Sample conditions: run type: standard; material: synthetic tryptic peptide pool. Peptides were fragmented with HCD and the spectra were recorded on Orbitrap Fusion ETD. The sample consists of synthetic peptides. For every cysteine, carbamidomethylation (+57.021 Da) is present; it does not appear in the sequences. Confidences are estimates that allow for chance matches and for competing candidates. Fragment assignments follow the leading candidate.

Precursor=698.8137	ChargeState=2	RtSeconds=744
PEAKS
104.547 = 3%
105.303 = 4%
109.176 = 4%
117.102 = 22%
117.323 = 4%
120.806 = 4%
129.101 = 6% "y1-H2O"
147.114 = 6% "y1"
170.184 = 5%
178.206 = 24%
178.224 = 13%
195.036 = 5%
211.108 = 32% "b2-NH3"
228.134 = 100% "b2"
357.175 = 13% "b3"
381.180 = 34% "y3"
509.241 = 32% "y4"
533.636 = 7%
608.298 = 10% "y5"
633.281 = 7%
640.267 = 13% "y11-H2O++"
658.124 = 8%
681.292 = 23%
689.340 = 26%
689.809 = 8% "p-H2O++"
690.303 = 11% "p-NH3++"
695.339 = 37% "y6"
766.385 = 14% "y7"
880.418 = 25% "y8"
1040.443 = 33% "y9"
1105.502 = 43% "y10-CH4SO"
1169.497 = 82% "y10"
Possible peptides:
1. VQECNASVQSM(ox)K	99%
Modified residues: oxidation on M11
Calculated mass: 1395.6123 Da
Error: +0.4 ppm
Share of listed intensity explained: 76%
Bonds covered: 9 of 11
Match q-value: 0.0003
Residues whose order the peaks leave open: V1-Q2, S10-M11